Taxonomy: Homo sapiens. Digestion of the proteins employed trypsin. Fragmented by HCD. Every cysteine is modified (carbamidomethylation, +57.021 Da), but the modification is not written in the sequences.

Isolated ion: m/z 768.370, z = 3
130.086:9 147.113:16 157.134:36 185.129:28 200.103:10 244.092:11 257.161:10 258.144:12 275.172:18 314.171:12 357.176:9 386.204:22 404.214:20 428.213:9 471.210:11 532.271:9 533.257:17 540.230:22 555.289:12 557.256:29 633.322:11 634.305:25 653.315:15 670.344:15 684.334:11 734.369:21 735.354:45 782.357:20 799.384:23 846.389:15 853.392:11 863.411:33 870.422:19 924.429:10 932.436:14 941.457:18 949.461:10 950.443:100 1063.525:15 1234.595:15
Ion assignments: 147.113 is y1; 275.172 is y2; 404.214 is y3; 533.257 is y4; 634.305 is y5; 735.354 is y6; 863.411 is y7; 950.443 is y8; 1063.525 is y9; 532.271 is y9 2+; 1234.595 is y11; 185.129 is b2; 314.171 is b3; 428.213 is b4; 557.256 is b5; 670.344 is b6; 799.384 is b7; 870.422 is b8; 941.457 is b9; 130.086 is y1-NH3; 257.161 is y2-H2O; 258.144 is y2-NH3; 386.204 is y3-H2O; 846.389 is y7-NH3; 932.436 is y8-H2O; 540.230 is b5-NH3; 653.315 is b6-NH3; 782.357 is b7-NH3; 853.392 is b8-NH3; 924.429 is b9-NH3; 157.134 is a2; 200.103 is internal-AQ; 244.092 is internal-EN; 357.176 is internal-LEN
Assignment: ALENELEAAQGNLSQTTQ(deam)EQK (strong); ALENELEAAQGNLSQ(deam)TTQEQK (very weak)
The peaks do not settle the modification site.
Monoisotopic mass: 2302.0925 Da; Protein match: Cingulin-like protein 1 (CGNL1, Q0VF96); Taxon: Homo sapiens